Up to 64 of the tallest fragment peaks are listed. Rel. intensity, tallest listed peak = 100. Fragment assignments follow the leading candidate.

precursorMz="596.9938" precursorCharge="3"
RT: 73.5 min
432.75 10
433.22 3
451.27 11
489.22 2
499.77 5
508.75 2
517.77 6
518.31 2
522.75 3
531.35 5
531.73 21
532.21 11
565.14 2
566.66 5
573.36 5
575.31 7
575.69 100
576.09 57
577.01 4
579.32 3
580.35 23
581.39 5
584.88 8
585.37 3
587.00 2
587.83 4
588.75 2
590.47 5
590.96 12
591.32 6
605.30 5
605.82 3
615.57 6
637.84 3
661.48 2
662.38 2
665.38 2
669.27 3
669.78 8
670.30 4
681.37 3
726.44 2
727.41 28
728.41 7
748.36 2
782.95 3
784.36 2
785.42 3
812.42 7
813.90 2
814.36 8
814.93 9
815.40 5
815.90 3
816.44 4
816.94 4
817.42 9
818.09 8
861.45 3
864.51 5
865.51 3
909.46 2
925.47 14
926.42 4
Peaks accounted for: 451.27 (y1), 580.35 (y2), 727.41 (y3), 864.51 (y4), 432.75 (y4++), 681.37 (b4), 812.42 (b5), 925.47 (b6), 531.73 (b7++), 669.78 (b9++), 581.39 (y2 M+1), 728.41 (y3 M+1), 865.51 (y4 M+1), 926.42 (b6 M+1)
Call: [TMTpro]-AM[Oxidation]SAMIHFEK[TMTpro] - 0.80 / [TMTpro]-AMSAM[Oxidation]IHFEK[TMTpro] - 0.15
Same sequence; the site is what is uncertain.

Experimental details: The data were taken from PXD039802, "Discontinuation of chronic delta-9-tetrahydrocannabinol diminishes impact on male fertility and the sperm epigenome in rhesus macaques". The biological material was derived from Macaca mulatta. Recorded for this sample: run type: fraction series; material: seminal fluid; mixed conditions: pre-THC, moderate THC, heavy THC and post-discontinuation samples plus pooled reference. Protease used: trypsin. Source instrument: Orbitrap Fusion. Low-resolution MS/MS; allow 0.5 m/z on fragment masses.